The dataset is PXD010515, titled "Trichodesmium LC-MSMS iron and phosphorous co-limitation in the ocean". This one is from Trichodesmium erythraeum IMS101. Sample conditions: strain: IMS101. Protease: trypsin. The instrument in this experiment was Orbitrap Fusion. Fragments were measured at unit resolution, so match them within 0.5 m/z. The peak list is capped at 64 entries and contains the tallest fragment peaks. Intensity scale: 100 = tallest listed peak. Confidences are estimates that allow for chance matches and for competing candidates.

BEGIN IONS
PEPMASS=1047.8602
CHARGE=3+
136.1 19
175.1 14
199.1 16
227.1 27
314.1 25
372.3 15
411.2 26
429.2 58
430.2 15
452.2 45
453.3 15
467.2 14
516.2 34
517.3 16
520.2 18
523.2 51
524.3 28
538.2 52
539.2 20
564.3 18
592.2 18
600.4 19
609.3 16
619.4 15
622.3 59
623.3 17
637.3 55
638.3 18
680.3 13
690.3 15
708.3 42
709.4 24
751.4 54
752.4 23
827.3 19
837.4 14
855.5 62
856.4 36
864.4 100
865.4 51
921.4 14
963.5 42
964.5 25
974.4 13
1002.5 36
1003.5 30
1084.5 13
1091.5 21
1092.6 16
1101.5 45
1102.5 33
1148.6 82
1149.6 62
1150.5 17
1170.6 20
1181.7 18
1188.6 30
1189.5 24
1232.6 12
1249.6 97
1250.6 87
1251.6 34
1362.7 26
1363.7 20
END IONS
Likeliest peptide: EVTHAVAFFVSPESDYITGQVLEVAGGYR - 99%
Modifications: none | Elemental formula: C143H213N35O45 | Calculated mass: 3140.5455 Da | Mass error: +4.2 ppm | Organism: Trichodesmium erythraeum | Order not fixed by the main ion series: E1-H4, P12-Y16, G26-Y28
Assignments:
y1: 175.1
y4: 452.2
y5: 523.2
y6: 622.3
y7: 751.4
y8: 864.4
y9: 963.5
y10: 1091.5
y11: 1148.6
y12: 1249.6
y13: 1362.7
b4: 467.2
b5: 538.2
b6: 637.3
b7: 708.3
b8: 855.5
b9: 1002.5
b10: 1101.5
b11: 1188.6
y12-17: 1232.6
b5-18: 520.2
b6-18: 619.4
b7-18: 690.3
b8-18: 837.4
b11-18: 1170.6
imm. Y: 136.1
y4 13C: 453.3
b5 13C: 539.2
y6 13C: 623.3
b6 13C: 638.3
b7 13C: 709.4
y7 13C: 752.4
b8 13C: 856.4
y8 13C: 865.4
y9 13C: 964.5
y10 13C: 1092.6
b10 13C: 1102.5
y11 13C: 1149.6
b11 13C: 1189.5
y12 13C: 1250.6
y13 13C: 1363.7